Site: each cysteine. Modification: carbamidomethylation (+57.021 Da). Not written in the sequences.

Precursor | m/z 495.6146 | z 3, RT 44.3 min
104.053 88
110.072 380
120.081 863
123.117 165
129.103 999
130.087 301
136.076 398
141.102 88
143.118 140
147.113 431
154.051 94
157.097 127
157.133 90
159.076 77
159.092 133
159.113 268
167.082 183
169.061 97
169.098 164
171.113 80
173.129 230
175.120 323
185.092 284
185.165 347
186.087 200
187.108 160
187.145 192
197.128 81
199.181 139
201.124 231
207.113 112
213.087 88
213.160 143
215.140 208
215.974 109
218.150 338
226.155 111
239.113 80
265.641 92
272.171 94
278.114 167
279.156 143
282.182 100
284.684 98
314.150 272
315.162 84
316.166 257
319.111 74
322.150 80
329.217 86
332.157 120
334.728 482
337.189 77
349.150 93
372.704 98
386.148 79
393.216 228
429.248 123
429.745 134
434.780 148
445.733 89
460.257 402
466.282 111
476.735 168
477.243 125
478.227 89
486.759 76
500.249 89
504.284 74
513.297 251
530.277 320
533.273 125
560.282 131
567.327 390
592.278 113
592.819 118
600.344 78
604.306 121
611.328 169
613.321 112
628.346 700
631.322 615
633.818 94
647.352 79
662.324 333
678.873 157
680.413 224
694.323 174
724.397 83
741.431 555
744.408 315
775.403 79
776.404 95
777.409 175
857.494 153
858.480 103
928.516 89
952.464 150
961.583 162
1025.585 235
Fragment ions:
147.113,y1 +K
393.216,y3 +M(ox)V
530.277,y4 +H
265.641,y4^2+
631.322,y5 +T
316.166,y5^2+
744.408,y6 +L
372.704,y6^2+
857.494,y7 +L
429.248,y7^2+
928.516,y8 +A
1025.585,y9 +P
513.297,y9^2+
678.873,y12^2+ +PSF
226.155,b2 +KP
157.097,b3^2+ +S
460.257,b4 +F
279.156,b5^2+ +P
628.346,b6 +A
741.431,b7 +L
129.103,y1-H2O
130.087,y1-NH3
329.217,y3-CH4SO
567.327,y5-CH4SO
613.321,y5-H2O
680.413,y6-CH4SO
961.583,y9-CH4SO
504.284,y9-H2O^2+
611.328,b6-NH3
724.397,b7-NH3
282.182,int PAL
386.148,int THM(ox)
500.249,int PSFPA
104.053,imm(M)
110.072,imm(H)
120.081,imm(F)
Peptide: KPSFPALLTHM(ox)VK [firm]
Mods: oxidation on M11 | Formula: C69H113N17O17S | Intensity explained: 50% | From protein: Oxoglutarate/malate translocator (Esi_0206_0009, D8LI74) | Position in protein: 46-58 | Taxon: Ectocarpus siliculosus | Measured neutral mass: 1483.822 Da | Residues whose order the peaks leave open: M11-V12

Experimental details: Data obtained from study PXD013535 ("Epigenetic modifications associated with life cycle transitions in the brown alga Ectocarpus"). Origin (species): Ectocarpus siliculosus. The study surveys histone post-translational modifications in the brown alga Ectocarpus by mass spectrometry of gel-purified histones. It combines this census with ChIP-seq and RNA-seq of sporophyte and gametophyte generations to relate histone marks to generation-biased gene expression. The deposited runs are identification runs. Recorded for this sample: strain: Ec32; material: histones from isolated nuclei; extract: acid-extracted histones, SDS-PAGE gel band, protease digest. Protease for the digest: trypsin. Which instrument and fragmentation? Q Exactive HF-X and HCD.